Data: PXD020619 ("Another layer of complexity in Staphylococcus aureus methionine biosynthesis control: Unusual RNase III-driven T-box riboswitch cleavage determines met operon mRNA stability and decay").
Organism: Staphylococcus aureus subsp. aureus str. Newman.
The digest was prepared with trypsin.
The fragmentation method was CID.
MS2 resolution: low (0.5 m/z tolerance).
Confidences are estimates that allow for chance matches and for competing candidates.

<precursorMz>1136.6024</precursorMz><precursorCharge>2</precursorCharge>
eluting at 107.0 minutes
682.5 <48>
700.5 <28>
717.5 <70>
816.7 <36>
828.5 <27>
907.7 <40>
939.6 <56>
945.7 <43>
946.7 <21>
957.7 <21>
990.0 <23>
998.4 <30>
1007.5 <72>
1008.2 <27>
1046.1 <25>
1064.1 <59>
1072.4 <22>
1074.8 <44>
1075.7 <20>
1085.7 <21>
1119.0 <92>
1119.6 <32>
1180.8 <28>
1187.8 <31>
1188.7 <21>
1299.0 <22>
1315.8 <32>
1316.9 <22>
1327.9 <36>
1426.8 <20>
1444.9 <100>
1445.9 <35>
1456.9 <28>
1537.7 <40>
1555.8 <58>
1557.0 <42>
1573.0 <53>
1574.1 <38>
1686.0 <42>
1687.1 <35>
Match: EEAEKLKEQLEEVGATVEIK
Match confidence: 50%
Other contenders: EEAEKLKEQLEEVGATVELK - 50%
Observed mass: 2271.190 Da
Marked peaks under the best match: 717.5 is y7, 816.7 is y8, 945.7 is y9, 1074.8 is y10, 1187.8 is y11, 1315.8 is y12, 1444.9 is y13, 1573.0 is y14, 1686.0 is y15, 907.7 is y16^2+, 1072.4 is y19^2+, 828.5 is b7, 957.7 is b8, 1085.7 is b9, 1327.9 is b11, 1456.9 is b12, 1555.8 is b13, 1426.8 is y13-H2O, 682.5 is b6-H2O, 939.6 is b8-H2O, 1180.8 is b10-H2O, 700.5 is b6 or y7-NH3, 946.7 is y9 M+1, 1075.7 is y10 M+1, 1188.7 is y11 M+1, 1316.9 is y12 M+1, 1445.9 is y13 M+1, 1557.0 is b13 M+1, 1574.1 is y14 M+1, 1687.1 is y15 M+1